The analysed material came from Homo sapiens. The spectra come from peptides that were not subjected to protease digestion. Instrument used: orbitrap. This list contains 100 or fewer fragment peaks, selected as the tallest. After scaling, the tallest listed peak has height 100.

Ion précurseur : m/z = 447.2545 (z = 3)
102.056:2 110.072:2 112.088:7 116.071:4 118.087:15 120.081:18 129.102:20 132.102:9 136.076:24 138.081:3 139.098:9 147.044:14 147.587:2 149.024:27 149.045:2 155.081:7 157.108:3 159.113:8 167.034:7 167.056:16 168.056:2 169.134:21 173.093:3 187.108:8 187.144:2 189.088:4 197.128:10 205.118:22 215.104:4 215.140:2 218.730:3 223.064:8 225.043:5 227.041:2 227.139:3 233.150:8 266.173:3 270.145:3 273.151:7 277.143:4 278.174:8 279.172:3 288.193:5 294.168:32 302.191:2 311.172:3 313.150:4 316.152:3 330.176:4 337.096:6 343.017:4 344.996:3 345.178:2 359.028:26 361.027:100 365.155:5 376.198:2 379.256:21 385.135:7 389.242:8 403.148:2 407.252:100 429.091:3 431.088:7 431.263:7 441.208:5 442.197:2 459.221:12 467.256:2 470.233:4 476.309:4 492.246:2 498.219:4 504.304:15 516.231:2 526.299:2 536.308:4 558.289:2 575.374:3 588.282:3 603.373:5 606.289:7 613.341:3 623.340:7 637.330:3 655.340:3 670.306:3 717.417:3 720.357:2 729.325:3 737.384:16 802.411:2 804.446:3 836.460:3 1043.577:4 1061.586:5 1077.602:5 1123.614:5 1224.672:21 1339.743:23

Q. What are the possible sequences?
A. RHLPVNSKEFL - 0.99

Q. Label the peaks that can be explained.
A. [(102.06, "immonium E"), (110.07, "immonium H"), (112.09, "immonium R-NH3"), (120.08, "immonium F"), (132.10, "y1"), (147.59, "b2(2+)"), (266.17, "a2"), (277.14, "b2-NH3"), (279.17, "y2"), (294.17, "b2"), (302.19, "b5(2+)"), (311.17, "internal PVN"), (330.18, "internal NSK"), (345.18, "internal SKE"), (379.26, "a3"), (389.24, "b3-H2O"), (407.25, "b3"), (459.22, "internal NSKE"), (467.26, "y8(2+)"), (476.31, "a4"), (492.25, "internal SKEF"), (504.30, "b4"), (526.30, "internal PVNSK"), (536.31, "y4"), (603.37, "b5"), (623.34, "y5"), (655.34, "internal PVNSKE"), (717.42, "b6"), (720.36, "y6-NH3"), (737.38, "y6"), (804.45, "b7"), (836.46, "y7"), (1043.58, "b9-H2O"), (1061.59, "b9"), (1339.74, "prec")]

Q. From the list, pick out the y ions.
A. y1, y2, y4, y5, y6, y7 and y8.

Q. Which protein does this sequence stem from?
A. CCAAT/enhancer-binding protein zeta (CEBPZ, Q03701), residues 790 to 800.